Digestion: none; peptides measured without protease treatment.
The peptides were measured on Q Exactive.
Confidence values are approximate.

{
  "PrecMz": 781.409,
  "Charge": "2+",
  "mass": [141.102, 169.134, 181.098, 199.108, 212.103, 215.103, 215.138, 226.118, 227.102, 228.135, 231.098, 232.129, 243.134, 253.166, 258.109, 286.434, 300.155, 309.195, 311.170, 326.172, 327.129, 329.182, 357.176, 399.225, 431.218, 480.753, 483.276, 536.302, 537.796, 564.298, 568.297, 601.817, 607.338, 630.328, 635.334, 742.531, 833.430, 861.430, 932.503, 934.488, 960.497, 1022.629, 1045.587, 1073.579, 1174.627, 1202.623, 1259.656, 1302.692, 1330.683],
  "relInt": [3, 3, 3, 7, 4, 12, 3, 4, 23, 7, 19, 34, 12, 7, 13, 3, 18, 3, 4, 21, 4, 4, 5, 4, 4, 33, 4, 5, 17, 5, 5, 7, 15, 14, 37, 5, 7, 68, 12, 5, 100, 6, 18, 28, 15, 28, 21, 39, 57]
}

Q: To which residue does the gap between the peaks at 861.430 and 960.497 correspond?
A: A difference of 99.067 is observed; it matches valine (V), residue mass 99.068.

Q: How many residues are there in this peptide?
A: 14 residues.

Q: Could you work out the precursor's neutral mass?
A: The neutral mass is 1560.803 Da, from (m/z − 1.00728) × 2.

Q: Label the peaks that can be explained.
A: 232.129 [y2]; 564.298 [b4]; 635.334 [b5]; 861.430 [b7]; 431.218 [b7++]; 960.497 [b8]; 480.753 [b8++]; 1073.579 [b9]; 1202.623 [b10]; 601.817 [b10++]; 1259.656 [b11]; 630.328 [b11++]; 1330.683 [b12]; 215.103 [y2-NH3]; 253.166 [b2-NH3]; 536.302 [a4]; 607.338 [a5]; 833.430 [a7]; 932.503 [a8]; 1045.587 [a9]; 1174.627 [a10]; 1302.692 [a12]; 199.108 [int PE-CO]; 215.138 [int LE-CO]; 227.102 [int PE]; 228.135 [int GAV]; 243.134 [int LE]; 258.109 [int EGA]; 300.155 [int LEG]; 326.172 [int PEV]; 357.176 [int EGAV]; 399.225 [int VLEG]; 568.297 [int PEVLE]

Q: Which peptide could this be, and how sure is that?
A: {"IRYMAPEVLEGAVN": "99%"}

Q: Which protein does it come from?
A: Bone morphogenetic protein receptor type-2 (Bmpr2, O35607, Mus musculus), residues 380 to 393.